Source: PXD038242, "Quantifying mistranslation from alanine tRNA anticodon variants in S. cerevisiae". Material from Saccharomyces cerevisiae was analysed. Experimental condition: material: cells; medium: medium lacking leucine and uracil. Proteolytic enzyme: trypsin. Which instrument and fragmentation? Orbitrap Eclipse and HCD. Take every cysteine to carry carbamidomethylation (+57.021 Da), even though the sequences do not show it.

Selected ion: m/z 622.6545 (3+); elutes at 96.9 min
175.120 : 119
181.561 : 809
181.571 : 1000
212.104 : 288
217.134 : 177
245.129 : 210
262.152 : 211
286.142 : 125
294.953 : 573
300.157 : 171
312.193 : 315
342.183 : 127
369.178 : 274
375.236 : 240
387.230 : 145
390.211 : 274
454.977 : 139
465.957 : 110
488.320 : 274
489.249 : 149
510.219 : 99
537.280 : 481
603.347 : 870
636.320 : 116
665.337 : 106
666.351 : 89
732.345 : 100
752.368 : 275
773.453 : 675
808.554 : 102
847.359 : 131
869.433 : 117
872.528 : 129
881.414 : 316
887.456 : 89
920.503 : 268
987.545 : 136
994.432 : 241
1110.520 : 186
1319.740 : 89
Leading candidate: FPPFFNEDVK(+42.01)DLLSR
Confidence: 99%
Modified residues: acetylation on K10
Share of listed intensity explained: 37%
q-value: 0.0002
Organism: Saccharomyces cerevisiae
Observed mass: 1864.942 Da
Order not fixed by the main ion series: F1-P2, N6-E7
Ions assigned: y1 (175.120), y2 (262.152), y3 (375.236), y4 (488.320), y5 (603.347), y6 (773.453), y6++ (387.230), y7 (872.528), y8 (987.545), b2 (245.129), b3 (342.183), b4 (489.249), b5 (636.320), b8 (994.432), a2 (217.134)